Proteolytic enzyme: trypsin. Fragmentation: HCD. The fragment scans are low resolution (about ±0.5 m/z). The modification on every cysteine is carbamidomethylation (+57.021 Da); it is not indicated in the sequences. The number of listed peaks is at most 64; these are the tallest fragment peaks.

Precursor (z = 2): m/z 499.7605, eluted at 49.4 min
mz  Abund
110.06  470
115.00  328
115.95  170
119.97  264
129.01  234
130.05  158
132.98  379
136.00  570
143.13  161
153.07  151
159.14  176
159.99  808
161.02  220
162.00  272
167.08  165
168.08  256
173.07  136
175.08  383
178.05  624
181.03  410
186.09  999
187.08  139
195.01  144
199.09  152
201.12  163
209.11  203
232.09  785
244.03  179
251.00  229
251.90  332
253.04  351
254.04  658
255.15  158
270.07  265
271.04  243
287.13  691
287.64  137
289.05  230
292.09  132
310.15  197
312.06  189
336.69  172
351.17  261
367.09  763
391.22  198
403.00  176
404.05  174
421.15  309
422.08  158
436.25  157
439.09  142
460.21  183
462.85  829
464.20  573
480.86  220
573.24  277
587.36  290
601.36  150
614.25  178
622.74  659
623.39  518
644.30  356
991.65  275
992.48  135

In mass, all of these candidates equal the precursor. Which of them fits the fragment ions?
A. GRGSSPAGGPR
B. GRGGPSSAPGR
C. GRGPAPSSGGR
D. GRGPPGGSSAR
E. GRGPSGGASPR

C, i.e. GRGPAPSSGGR. Matched b and y ions per candidate: 2 for A, 5 for B, 8 for C, 2 for D and 3 for E.

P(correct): 95%
Lower-ranked matches: PRASPGGSGGR, probability 5%
Fragment ions for the leading candidate: 175.08 = y(1), 186.09 = a(2), 232.09 = y(2), 253.04 = b(3)-H2O, 254.04 = b(3)-NH3, 289.05 = y(3), 351.17 = b(4)-NH3, 421.15 = b(5)-H2O, 439.09 = b(5), 614.25 = y(7)-NH3, 623.39 = b(7)